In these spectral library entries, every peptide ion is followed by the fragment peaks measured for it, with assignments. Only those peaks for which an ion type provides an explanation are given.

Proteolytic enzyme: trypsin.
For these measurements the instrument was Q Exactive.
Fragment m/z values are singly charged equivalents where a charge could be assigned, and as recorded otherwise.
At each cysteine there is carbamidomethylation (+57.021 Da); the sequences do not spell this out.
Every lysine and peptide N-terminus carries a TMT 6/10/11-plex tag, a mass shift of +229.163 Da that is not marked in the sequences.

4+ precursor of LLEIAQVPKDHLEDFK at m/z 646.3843
m/z 585.382 intensity 100.0 annotation b3 | m/z 230.170 intensity 85.7 annotation whole tag | m/z 698.466 intensity 67.1 annotation b4 | m/z 1586.896 intensity 54.2 annotation y9
m/z 523.345 intensity 53.4 annotation y2 | m/z 769.503 intensity 52.8 annotation b5 | m/z 376.276 intensity 49.5 annotation y1 | m/z 570.343 intensity 37.0 annotation int(PKD)
m/z 120.081 intensity 35.5 annotation Imm-F | m/z 897.562 intensity 31.7 annotation b6 | m/z 767.415 intensity 30.8 annotation y4 | m/z 343.255 intensity 23.2 annotation b1
m/z 456.339 intensity 21.3 annotation b2 | m/z 638.372 intensity 20.4 annotation y3 | m/z 707.405 intensity 15.3 annotation int(PKDH) | m/z 1291.756 intensity 11.9 annotation parent++
m/z 880.499 intensity 11.9 annotation y5 | m/z 1565.968 intensity 11.9 annotation b10 | m/z 200.103 intensity 8.9 annotation int(AQ) | m/z 1017.557 intensity 8.7 annotation y6
m/z 557.387 intensity 8.1 annotation a3 | m/z 315.260 intensity 7.9 annotation a1 | m/z 251.150 intensity 7.3 annotation int(HL) | m/z 869.564 intensity 7.2 annotation a6
m/z 996.630 intensity 6.3 annotation b7 | m/z 749.404 intensity 6.0 annotation y4-H2O | m/z 215.139 intensity 5.8 annotation int(LE-CO) | m/z 223.155 intensity 5.6 annotation int(HL-CO)
m/z 670.471 intensity 4.8 annotation a4 | m/z 455.318 intensity 4.1 annotation int(PK) | m/z 243.134 intensity 4.0 annotation int(LE) | m/z 1489.843 intensity 4.0 annotation y8
m/z 820.487 intensity 3.9 annotation int(PKDHL) | m/z 949.531 intensity 3.7 annotation int(PKDHLE) | m/z 669.413 intensity 3.7 annotation int(VPKD) | m/z 1568.881 intensity 3.5 annotation y9-H2O
m/z 1132.585 intensity 2.5 annotation y7
P(correct): 0.99